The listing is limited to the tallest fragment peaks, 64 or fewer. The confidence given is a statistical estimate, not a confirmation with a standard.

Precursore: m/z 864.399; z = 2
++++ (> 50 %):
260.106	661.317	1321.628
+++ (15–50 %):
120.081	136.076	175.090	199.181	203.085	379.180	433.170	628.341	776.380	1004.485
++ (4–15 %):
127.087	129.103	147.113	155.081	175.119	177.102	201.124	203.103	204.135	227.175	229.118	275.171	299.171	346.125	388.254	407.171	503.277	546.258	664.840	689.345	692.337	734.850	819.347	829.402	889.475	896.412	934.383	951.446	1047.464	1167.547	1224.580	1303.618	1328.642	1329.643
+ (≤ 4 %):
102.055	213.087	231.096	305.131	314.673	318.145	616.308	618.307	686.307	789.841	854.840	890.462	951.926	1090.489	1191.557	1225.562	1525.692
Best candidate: AMGFPGYDLSADDIAGK (prob. 99%)
Modifications: none
Chemical formula: C76H114N18O26S
Matched intensity: 75%
Bond coverage: 15 of 16
From protein: Pogo transposable element with KRAB domain (POGK, Q9P215)
Position in protein: 173-189
Observed mass: 1726.783 Da
Order not fixed by the main ion series: A1-M2
Interpreted peaks:
m/z 661.317: y(13)²⁺
m/z 1321.628: y(13)
m/z 260.106: b(3)
m/z 203.085: b(2)
m/z 379.180: a(4)
m/z 776.380: y(8)
m/z 120.081: imm. F
m/z 136.076: imm. Y
m/z 175.090: a(2)
m/z 1004.485: y(10)
m/z 433.170: int(PGYD)
m/z 201.124: int(LS)
m/z 1224.580: y(12)
m/z 689.345: y(7)
m/z 155.081: int(PG)
m/z 546.258: int(PGYDL)
m/z 127.087: int(PG-CO)
m/z 204.135: y(2)
m/z 889.475: y(9)
m/z 275.171: y(3)
m/z 734.850: y(14)²⁺
m/z 147.113: y(1)
m/z 503.277: y(5)
m/z 1167.547: y(11)
m/z 388.254: y(4)
m/z 407.171: b(4)
m/z 1303.618: y(13)-H2O
m/z 129.103: y(1)-H2O
m/z 229.118: int(DL)
m/z 618.307: y(6)
m/z 318.145: int(PGY)
m/z 1525.692: y(15)

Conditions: The material is from Homo sapiens. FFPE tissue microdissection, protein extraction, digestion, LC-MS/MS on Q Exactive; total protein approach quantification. Conditions of this sample: material: colorectal tissue, microdissected cells (FFPE); clinical group: cancer. Fragment ions were generated by HCD.